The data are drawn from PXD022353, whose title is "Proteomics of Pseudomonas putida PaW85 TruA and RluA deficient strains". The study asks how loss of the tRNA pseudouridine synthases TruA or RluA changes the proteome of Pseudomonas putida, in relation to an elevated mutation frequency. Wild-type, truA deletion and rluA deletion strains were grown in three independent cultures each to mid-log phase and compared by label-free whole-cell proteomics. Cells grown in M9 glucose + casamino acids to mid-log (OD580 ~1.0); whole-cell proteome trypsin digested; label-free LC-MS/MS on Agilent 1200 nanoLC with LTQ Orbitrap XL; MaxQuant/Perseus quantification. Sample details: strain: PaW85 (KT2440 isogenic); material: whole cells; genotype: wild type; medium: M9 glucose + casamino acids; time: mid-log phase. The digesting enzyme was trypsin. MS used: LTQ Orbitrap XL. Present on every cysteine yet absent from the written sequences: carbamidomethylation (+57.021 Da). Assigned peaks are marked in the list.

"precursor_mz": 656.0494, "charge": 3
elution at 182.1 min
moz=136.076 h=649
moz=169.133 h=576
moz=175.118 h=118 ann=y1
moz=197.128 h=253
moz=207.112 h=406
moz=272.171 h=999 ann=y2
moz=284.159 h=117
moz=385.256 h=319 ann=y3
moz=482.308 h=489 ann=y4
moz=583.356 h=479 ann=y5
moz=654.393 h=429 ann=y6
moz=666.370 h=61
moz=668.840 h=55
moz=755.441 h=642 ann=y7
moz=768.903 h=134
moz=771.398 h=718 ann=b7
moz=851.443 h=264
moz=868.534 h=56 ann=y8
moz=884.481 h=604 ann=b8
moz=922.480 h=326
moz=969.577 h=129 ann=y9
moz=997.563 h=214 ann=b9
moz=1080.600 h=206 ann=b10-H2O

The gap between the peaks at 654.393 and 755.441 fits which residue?
The residue mass of threonine (T) is 101.048, which matches the gap of 101.048.

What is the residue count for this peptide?
18 residues long.

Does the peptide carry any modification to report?
No, nothing to report.

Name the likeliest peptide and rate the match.
ALRSEVDILTLTATPIPR (prob. 99%)

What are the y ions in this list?
y1, y2, y3, y4, y5, y6, y7, y8 and y9.

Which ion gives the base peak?
m/z 272.171: y2, the last 2 residues (PR), charge 1+.

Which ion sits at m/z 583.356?
That's y5 at m/z 583.356, in other words the last 5 residues (TPIPR), charge 1+.